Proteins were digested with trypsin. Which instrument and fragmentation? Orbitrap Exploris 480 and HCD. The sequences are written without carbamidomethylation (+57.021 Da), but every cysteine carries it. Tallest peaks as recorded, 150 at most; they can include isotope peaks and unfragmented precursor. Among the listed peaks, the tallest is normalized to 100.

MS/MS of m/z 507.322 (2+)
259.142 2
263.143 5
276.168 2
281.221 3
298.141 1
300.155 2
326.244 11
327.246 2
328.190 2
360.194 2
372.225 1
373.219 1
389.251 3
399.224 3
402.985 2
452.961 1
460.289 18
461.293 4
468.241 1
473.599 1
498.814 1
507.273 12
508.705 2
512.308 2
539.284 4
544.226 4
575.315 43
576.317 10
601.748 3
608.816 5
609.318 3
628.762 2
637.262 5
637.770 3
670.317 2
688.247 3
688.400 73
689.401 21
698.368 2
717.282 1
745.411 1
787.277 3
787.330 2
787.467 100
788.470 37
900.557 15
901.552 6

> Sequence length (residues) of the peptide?
It contains 9 residues.

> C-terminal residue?
Arginine [R].

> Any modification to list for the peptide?
No, none to report.

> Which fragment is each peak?
276.168 is y2 | 389.251 is y3 | 460.289 is y4 | 575.315 is y5 | 688.400 is y6 | 787.467 is y7 | 900.557 is y8 | 326.244 is b3 | 259.142 is y2-NH3 | 372.225 is y3-NH3 | 498.814 is precursor-NH3++ | 300.155 is int LDA | 328.190 is int VLD | 399.224 is int VLDA | 327.246 is b3 M+1 | 461.293 is y4 M+1 | 576.317 is y5 M+1 | 689.401 is y6 M+1 | 788.470 is y7 M+1

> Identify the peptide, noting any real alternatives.
  LLVLDALTR, very high, 99%

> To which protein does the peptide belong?
PBS lyase HEAT-like repeat protein (MXAN_3838, Q1D5Q3), residues 564 to 572.

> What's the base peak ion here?
m/z 787.467 is identified as y7, representing the last 7 residues (VLDALTR), charge 1+.

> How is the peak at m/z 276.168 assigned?
That peak, m/z 276.168, is y2: the last 2 residues (TR), charge 1+.